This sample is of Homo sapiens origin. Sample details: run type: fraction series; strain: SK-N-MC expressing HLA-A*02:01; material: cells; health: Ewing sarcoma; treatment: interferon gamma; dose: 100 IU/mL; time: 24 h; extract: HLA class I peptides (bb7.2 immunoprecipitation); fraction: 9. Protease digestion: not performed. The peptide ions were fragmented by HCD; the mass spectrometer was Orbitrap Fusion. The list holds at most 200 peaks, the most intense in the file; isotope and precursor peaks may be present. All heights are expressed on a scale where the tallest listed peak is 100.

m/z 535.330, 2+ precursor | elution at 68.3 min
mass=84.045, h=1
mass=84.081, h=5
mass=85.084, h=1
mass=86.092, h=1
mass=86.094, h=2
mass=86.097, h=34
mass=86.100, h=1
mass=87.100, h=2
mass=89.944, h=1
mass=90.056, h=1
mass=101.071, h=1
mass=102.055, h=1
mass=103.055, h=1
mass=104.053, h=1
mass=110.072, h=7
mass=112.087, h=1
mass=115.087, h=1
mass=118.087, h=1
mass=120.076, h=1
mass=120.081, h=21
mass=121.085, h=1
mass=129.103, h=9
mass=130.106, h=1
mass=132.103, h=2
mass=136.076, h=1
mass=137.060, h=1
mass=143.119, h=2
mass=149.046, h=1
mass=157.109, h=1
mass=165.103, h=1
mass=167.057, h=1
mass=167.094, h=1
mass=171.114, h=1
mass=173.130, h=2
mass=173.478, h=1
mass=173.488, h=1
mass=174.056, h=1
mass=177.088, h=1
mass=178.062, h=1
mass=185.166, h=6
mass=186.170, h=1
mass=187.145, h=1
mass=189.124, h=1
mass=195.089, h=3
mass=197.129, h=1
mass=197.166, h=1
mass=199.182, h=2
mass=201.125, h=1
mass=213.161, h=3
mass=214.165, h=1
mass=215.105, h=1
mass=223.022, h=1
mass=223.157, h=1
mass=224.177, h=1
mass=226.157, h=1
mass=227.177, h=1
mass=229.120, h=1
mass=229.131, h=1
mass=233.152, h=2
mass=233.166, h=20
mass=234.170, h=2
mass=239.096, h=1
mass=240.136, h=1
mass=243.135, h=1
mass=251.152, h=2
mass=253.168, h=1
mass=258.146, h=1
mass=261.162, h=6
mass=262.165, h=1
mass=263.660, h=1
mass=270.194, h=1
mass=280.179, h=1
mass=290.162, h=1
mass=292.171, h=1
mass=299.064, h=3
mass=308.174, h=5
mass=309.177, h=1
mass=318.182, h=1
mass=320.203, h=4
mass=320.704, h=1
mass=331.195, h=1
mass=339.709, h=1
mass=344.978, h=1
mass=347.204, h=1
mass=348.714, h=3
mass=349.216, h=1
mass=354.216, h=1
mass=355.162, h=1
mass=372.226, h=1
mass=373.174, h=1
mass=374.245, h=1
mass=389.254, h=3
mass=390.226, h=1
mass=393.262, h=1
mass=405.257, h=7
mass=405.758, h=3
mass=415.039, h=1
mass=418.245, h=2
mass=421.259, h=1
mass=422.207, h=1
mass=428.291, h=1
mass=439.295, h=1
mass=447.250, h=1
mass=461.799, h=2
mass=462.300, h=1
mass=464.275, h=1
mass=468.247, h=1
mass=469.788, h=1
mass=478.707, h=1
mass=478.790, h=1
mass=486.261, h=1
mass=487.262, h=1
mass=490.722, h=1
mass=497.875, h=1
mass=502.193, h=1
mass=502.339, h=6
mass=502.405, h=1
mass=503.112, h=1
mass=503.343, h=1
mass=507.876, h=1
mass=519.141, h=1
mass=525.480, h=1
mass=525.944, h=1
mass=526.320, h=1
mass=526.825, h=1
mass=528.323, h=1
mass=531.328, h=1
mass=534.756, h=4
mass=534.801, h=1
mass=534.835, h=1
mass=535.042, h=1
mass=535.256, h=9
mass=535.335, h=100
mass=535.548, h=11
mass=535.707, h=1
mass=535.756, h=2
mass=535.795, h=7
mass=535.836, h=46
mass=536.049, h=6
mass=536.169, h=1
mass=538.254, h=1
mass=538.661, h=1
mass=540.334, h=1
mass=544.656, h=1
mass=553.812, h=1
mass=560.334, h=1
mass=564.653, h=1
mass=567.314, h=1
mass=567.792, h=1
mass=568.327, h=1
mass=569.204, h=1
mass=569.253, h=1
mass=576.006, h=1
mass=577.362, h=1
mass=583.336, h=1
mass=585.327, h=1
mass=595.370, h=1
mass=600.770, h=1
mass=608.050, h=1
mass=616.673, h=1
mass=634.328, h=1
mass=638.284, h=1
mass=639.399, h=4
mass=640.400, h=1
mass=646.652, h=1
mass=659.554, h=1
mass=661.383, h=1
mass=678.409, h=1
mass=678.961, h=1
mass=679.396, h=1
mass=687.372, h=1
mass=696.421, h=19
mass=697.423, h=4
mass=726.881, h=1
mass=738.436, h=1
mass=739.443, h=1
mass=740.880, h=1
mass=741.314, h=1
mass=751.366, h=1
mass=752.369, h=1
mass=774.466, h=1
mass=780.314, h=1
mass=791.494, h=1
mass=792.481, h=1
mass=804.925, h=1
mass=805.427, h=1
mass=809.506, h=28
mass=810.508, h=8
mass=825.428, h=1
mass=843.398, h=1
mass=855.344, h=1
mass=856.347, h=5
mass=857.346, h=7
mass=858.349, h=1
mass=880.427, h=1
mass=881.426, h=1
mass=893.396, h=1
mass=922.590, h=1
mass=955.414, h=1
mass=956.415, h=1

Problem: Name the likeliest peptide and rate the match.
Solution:
1. FILGHLRTL (secure, 99%)

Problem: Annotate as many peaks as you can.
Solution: 132.103 = y1; 233.152 = y2; 389.254 = y3; 502.339 = y4; 639.399 = y5; 320.203 = y5^2+; 696.421 = y6; 348.714 = y6^2+; 809.506 = y7; 405.257 = y7^2+; 922.590 = y8; 461.799 = y8^2+; 261.162 = b2; 374.245 = b3; 568.327 = b5; 469.788 = b8^2+; 372.226 = y3-NH3; 678.409 = y6-H2O; 679.396 = y6-NH3; 339.709 = y6-H2O^2+; 791.494 = y7-H2O; 792.481 = y7-NH3; 233.166 = a2; 540.334 = a5; 526.825 = p-NH3^2+; 535.335 = p^2+; 143.119 = LG-CO internal; 167.094 = GH-CO internal; 171.114 = LG internal; 195.089 = GH internal; 199.182 = IL-CO internal; 223.157 = HL-CO internal; 227.177 = IL internal; 251.152 = HL internal; 270.194 = LR internal; 308.174 = LGH internal; 421.259 = ILGH internal; 464.275 = GHLR internal; 86.097 = imm. L/I; 110.072 = imm. H; 112.087 = imm. R-NH3; 120.081 = imm. F; 87.100 = imm. L/I 13C; 121.085 = imm. F 13C; 234.170 = a2 13C; 262.165 = b2 13C; 309.177 = LGH internal 13C; 320.704 = y5^2+ 13C; 349.216 = y6^2+ 13C; 405.758 = y7^2+ 13C; 462.300 = y8^2+ 13C; 503.343 = y4 13C; 640.400 = y5 13C; 697.423 = y6 13C; 810.508 = y7 13C

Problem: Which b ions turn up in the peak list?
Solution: b2, b3, b5 and b8.

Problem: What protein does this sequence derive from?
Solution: Probable helicase senataxin (SETX, Q7Z333), residues 2420 to 2428.